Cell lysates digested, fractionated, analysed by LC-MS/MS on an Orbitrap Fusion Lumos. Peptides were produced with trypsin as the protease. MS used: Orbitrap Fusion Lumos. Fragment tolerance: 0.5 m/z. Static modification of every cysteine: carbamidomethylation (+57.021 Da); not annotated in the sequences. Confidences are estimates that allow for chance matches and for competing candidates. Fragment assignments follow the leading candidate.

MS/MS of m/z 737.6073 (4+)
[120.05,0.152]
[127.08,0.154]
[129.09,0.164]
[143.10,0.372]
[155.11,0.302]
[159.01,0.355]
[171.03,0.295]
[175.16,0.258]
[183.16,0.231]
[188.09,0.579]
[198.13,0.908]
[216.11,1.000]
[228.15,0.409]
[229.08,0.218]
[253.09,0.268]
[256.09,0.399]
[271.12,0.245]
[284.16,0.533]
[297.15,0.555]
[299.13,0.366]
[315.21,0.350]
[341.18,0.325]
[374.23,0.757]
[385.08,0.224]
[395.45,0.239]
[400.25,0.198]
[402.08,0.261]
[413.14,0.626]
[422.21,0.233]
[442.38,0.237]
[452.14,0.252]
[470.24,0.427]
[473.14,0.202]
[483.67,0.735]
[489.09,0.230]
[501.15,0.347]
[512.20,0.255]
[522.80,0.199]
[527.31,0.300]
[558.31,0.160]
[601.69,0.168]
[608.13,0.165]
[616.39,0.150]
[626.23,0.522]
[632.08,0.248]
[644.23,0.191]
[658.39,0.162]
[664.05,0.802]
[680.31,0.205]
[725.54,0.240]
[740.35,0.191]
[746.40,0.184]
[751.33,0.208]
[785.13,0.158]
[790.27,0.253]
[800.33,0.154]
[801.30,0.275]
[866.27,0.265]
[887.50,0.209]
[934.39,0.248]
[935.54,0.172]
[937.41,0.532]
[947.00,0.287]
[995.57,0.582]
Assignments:
y1 175.16
y3 374.23
y5 626.23
y6 740.35
y9^2 527.31
y14^2 785.13
y17^2 947.00
y18^2 995.57
y18^3 664.05
b2 216.11
b3 315.21
b4 402.08
y2-H2O 228.15
b2-H2O 198.13
b3-H2O 297.15
a2 188.09
y4 or b5 489.09
immonium F 120.05
immonium W 159.01
Shortlist:
* NTVSSGPWEPPARPGTLFSPENHDQAR, 99%
Mods: none
Formula: C128H191N39O42
Calculated monoisotopic mass: 2946.4009 Da
Precursor error: -0.3 ppm
Bonds covered: 11 of 26
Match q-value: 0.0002
Stretches of unproven order: N1-T2, S5-E9, P11-R13, P14-F18, S19-E21, H23-D24, Q25-A26